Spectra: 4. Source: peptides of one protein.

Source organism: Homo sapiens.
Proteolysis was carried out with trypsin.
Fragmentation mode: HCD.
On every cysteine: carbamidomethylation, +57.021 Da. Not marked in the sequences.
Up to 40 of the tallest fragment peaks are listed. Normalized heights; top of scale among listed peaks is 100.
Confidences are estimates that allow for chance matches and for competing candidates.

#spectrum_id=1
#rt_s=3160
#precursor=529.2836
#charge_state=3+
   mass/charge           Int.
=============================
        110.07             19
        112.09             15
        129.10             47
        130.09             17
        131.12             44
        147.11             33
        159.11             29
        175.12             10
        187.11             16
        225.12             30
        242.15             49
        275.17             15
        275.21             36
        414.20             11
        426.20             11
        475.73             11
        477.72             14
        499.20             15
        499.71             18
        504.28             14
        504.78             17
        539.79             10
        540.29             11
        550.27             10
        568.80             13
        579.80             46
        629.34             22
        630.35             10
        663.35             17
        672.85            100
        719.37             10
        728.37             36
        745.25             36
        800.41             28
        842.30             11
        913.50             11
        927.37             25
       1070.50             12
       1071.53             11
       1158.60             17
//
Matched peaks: 147.11 y1 +K; 275.21 y2 +K; 550.27 y4 +CD; 663.35 y5 +L; 800.41 y6 +H; 913.50 y7 +I; 1158.60 y10 +SSA; 579.80 y10^2; 629.34 y11^2 +V; 672.85 y12^2 +S; 242.15 b2 +LQ; 129.10 y1-18; 130.09 y1-17; 187.11 y3-17^2; 728.37 y13-17^2; 225.12 b2-17; 110.07 H immonium
Putative peptide: LQSVSSAIHLCDKK
Confidence: 0.99

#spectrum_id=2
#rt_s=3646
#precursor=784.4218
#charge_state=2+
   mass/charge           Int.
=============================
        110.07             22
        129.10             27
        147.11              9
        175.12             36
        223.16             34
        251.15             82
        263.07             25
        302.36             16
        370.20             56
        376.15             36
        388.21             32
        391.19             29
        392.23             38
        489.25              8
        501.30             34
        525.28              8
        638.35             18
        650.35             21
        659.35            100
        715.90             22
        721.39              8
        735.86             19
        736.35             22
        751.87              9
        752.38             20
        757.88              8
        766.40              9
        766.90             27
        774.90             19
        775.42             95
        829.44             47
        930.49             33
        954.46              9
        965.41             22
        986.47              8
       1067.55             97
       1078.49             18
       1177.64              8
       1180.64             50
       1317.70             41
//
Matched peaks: 175.12 y1 +R; 391.19 y3 +SE; 829.44 y7; 930.49 y8 +T; 1067.55 y9 +H; 1180.64 y10 +I; 1317.70 y11 +H; 659.35 y11^2; 715.90 y12^2 +L; 251.15 b2 +HL; 388.21 b3 +H; 501.30 b4 +I; 638.35 b5 +H; 370.20 b6^2 +T; 1177.64 b10; 525.28 y9-18^2; 650.35 y11-18^2; 721.39 b6-18; 223.16 a2; 775.42 precursor-18^2; 110.07 H immonium
Putative peptide: HLHIHTPLLDSER
Confidence: 0.99

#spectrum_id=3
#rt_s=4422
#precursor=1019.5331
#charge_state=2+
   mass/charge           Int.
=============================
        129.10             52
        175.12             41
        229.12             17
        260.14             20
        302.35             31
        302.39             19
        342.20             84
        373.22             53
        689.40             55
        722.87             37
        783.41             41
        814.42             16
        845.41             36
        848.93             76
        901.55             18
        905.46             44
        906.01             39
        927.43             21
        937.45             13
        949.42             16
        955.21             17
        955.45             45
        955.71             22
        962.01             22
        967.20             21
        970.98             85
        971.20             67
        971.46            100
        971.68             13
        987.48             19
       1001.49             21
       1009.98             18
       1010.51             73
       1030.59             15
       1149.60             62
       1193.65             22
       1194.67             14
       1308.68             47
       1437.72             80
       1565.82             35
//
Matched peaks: 175.12 y1 +R; 373.22 y3 +PT; 689.40 y6 +STK; 901.55 y8 +LV; 1030.59 y9 +E; 1193.65 y10 +Y; 1308.68 y11 +D; 1437.72 y12 +E; 1565.82 y13 +K; 783.41 y13^2; 848.93 y14^2 +M; 905.46 y15^2 +I; 962.01 y16^2 +L; 229.12 b2 +DL; 342.20 b3 +I; 845.41 b7; 1010.51 precursor-18^2; 260.14 internal-MK
Putative peptide: DLIMKEDYELVSTKPTR
Confidence: 0.99

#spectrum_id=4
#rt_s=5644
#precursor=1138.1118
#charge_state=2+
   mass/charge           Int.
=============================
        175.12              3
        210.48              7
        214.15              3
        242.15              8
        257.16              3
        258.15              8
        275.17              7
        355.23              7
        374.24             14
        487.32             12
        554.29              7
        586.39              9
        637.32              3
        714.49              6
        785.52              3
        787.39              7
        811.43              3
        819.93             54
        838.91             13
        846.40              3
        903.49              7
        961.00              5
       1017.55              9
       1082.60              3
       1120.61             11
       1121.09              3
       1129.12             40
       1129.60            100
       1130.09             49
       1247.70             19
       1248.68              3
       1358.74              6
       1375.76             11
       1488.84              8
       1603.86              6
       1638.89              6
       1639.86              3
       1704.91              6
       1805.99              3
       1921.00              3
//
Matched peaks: 275.17 y2 +QK; 374.24 y3 +V; 487.32 y4 +I; 586.39 y5 +V; 714.49 y6 +K; 785.52 y7 +A; 1247.70 y11; 1375.76 y12 +Q; 1488.84 y13 +I; 1603.86 y14 +D; 1704.91 y15 +T; 903.49 y16^2 +T; 1921.00 y17 +D; 961.00 y17^2; 1017.55 y18^2 +L; 242.15 b2 +QL; 355.23 b3 +L; 787.39 b7; 257.16 y2-18; 258.15 y2-17; 1358.74 y12-17; 554.29 b5-17; 214.15 a2; 1129.60 precursor-17^2
Putative peptide: QLLDTTDIQGEEFAKVIVQK
Confidence: 0.99

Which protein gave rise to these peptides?
Receptor-interacting serine/threonine-protein kinase 2 (RIPK2, O43353).

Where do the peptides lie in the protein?
HLHIHTPLLDSER (48-60), LQSVSSAIHLCDKK (314-327), DLIMKEDYELVSTKPTR (467-483), QLLDTTDIQGEEFAKVIVQK (489-508).

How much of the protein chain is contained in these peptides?
Covered: 64 of 540 residues = 12%.